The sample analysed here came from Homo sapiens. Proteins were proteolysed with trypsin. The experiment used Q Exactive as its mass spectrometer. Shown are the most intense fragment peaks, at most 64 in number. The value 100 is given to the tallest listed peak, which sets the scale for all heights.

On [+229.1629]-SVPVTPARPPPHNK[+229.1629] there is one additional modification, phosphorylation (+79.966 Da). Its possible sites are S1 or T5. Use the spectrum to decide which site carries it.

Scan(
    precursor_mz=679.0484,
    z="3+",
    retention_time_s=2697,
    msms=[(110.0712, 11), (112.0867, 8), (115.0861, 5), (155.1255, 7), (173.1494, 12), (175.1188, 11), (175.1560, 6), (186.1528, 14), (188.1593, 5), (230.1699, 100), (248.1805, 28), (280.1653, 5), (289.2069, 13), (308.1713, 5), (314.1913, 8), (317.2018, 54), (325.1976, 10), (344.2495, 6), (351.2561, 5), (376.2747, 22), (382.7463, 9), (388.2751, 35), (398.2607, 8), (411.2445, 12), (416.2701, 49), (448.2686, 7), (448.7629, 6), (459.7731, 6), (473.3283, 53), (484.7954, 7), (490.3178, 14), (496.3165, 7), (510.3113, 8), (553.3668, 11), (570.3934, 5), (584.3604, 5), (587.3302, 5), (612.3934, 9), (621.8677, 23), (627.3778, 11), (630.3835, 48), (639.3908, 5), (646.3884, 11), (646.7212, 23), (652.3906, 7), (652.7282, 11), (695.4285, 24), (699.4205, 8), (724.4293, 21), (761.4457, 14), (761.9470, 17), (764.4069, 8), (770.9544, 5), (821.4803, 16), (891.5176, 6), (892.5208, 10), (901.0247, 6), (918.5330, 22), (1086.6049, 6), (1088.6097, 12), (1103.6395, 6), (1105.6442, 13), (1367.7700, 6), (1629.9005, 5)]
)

[+229.1629]-SVPVT[+79.9663]PARPPPHNK[+229.1629], with T5 as the site. There is a fit between b1 at 317.2018, b2 at 416.2701 and b4 at 612.3934 and T5, and none between b1 at 317.2018, b2 at 416.2701 and b4 at 612.3934 and S1.

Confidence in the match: near certain, 99%
Explained peaks: 110.0712 is immonium H | 112.0867 is immonium R-NH3 | 230.1699 is whole tag | 289.2069 is a1 | 314.1913 is y3 2+ | 317.2018 is b1 | 325.1976 is internal PAR | 376.2747 is y1 | 388.2751 is a2 | 398.2607 is b2-H2O | 411.2445 is y5 2+ | 416.2701 is b2 | 448.2686 is internal RPPP | 459.7731 is y6 2+ | 490.3178 is y2 | 510.3113 is b8-H3PO4 2+ | 612.3934 is b4 | 621.8677 is y9 2+ | 627.3778 is y3 | 646.3884 is parent-H3PO4 3+ | 646.7212 is parent-H3PO4 3+ 13C | 695.4285 is b5-H3PO4 | 724.4293 is y4 | 761.4457 is y12-H3PO4 2+ | 761.9470 is y12-H3PO4 2+ 13C | 764.4069 is b12-H2O 2+ | 821.4803 is y5 | 918.5330 is y6